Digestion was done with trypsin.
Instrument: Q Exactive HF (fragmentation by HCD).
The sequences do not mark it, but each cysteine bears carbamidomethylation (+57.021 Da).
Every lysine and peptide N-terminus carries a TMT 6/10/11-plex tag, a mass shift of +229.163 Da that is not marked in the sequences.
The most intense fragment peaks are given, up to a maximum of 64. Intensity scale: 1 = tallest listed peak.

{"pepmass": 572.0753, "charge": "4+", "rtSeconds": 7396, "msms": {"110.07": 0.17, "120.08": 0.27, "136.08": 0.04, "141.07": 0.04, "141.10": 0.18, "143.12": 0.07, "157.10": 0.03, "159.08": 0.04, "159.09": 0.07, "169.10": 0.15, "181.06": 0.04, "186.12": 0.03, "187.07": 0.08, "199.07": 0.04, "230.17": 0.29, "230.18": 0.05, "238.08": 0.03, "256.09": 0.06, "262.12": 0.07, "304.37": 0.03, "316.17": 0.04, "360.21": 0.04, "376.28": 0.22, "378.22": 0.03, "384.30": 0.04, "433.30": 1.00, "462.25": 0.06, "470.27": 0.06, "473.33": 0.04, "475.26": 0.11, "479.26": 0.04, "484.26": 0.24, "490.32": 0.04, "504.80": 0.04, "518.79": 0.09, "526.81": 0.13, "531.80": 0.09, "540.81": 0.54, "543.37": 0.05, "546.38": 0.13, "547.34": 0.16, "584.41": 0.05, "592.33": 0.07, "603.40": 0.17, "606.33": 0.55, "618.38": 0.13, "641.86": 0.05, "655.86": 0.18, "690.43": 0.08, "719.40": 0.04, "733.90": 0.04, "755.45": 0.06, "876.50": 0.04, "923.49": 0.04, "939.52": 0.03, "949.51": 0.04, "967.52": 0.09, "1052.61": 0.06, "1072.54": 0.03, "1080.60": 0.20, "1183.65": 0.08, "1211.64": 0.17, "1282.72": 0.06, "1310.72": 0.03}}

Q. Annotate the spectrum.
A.
120.08,imm(F)
157.10,internal-VG
159.08,internal-GE-28
187.07,internal-GE
230.17,intact tag
360.21,b4^2
376.28,y1
433.30,y2
475.26,b6-18^2
484.26,b6^2
531.80,b7-18^2
540.81,b7^2
546.38,y3
603.40,y4
606.33,b8^2
655.86,b9^2
690.43,y5
719.40,b4
733.90,b11^2
876.50,y7
939.52,a6
949.51,b6-18
967.52,b6
1052.61,a7
1080.60,b7
1183.65,a8
1211.64,b8
1282.72,a9
1310.72,b9

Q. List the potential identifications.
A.
1. RGFEFTLMVVGESGLGK (prob. 99%)

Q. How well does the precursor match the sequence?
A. Calc. m/z 572.0737, error +2.9 ppm.

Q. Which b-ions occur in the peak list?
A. b4, b6, b7, b8, b9 and b11.

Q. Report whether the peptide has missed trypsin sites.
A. Cleavage was missed after R1, for a total of 1.

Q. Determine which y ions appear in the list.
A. y1, y2, y3, y4, y5 and y7.